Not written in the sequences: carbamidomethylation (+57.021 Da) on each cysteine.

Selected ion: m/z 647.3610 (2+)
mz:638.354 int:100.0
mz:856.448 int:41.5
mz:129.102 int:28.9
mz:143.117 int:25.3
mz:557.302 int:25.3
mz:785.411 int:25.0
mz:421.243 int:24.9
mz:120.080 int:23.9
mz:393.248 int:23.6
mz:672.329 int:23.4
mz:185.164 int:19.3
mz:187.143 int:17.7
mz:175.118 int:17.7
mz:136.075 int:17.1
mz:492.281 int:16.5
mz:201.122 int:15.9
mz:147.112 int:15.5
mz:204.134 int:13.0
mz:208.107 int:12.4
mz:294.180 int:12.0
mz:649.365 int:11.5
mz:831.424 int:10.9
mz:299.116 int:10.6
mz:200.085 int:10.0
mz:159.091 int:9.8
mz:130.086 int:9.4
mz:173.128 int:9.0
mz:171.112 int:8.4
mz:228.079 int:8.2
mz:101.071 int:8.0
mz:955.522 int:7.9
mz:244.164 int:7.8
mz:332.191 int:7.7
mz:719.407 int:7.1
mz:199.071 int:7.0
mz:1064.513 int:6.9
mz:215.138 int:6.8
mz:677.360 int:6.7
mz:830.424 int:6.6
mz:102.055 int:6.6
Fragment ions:
m/z 147.112: y1+
m/z 204.134: y2+
m/z 332.191: y4+
m/z 557.302: y7+
m/z 672.329: y8+
m/z 785.411: y9+
m/z 856.448: y10+
m/z 955.522: y11+
m/z 129.102: y1-H2O+
m/z 130.086: y1-NH3+
m/z 208.107: b2-H2O+
m/z 421.243: b4-NH3+
m/z 492.281: b5-NH3+
m/z 719.407: b7-H2O+
m/z 101.071: a1+
m/z 638.354: p-H2O++
m/z 143.117: VA-CO internal
m/z 171.112: VA internal
Peptide call: QPLVAIDGPAGAGK (near certain)
Modifications: none
Chemical formula: C57H96N16O18
Theoretical neutral mass: 1292.7089 Da
Error: -1.1 ppm
Matched intensity: 60%
Backbone bonds with an ion: 8 of 13
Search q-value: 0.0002
Measured neutral mass: 1292.707 Da
Order taken from the database: Q1-L3, G8-A10, G11-A12

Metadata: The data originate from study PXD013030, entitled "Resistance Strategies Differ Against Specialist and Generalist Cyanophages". Recorded for this sample: organism: Synechococcus; treatment: cyanophage infection. Proteolytic enzyme: trypsin. Instrument: Q Exactive, HCD.